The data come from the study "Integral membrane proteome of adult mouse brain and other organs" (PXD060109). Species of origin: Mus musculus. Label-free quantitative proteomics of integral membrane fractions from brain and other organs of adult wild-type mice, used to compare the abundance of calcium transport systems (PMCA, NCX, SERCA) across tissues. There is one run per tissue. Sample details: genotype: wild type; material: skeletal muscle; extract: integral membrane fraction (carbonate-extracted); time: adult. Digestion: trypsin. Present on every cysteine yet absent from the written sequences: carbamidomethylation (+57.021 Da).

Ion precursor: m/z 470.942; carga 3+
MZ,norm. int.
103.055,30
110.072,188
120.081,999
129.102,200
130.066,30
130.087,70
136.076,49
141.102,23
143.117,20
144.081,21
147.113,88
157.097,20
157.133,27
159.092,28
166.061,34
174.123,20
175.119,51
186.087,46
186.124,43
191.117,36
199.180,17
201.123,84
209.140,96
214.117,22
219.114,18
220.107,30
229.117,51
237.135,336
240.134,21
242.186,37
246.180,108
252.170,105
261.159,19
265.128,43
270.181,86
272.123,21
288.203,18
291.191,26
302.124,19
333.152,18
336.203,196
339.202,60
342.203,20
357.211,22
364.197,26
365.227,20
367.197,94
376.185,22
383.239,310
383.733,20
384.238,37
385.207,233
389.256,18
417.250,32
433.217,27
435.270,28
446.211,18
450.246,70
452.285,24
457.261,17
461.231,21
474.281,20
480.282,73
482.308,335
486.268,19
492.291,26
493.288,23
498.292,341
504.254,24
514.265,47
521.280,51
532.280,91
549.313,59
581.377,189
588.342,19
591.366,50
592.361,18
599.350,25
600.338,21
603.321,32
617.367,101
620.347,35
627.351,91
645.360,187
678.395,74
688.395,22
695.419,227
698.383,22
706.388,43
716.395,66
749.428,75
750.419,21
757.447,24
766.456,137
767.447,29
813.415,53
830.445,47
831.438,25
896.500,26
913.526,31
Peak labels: y1 +K (147.11), y2 +V (246.18), y3 +H (383.24), y4 +V (482.31), y5 +V (581.38), y5^2+ (291.19), y6 +N (695.42), y7 +A (766.46), y7^2+ (383.73), y8 +F (913.53), y8^2+ (457.26), b1 +[+27.9949]-K (157.10), b2 +L (270.18), b3 +D (385.21), b4 +L (498.29), b5 +F (645.36), b6 +A (716.40), b7 +N (830.45), y1-17 (130.09), y3-18 (365.23), y6-17 (678.40), y7-17 (749.43), y8-17 (896.50), b2-18 (252.17), b3-18 (367.20), b4-18 (480.28), b5-18 (627.35), b6-18 (698.38), b7-17 (813.42), a1 (129.10), a2 (242.19), a3 (357.21), a5 (617.37), internal-AN (186.09), internal-NV-28 (186.12), internal-FA-28 (191.12), internal-LD-28 (201.12), internal-VH-28 (209.14), internal-NV (214.12), internal-FA (219.11), internal-LD (229.12), internal-VH (237.14), internal-LF (261.16), internal-VVH (336.20), internal-LDL (342.20), internal-DLF (376.19), internal-VVHV (435.27), internal-NVVH (450.25), imm H (110.07), imm F (120.08)
Sequence: [+27.9949]-KLDLFANVVHVK (fairly confident)
Modifications: formylation on the N-terminus
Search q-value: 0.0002
Species: Mus musculus
Observed mass: 1409.804 Da
Order not shown by the fragments: none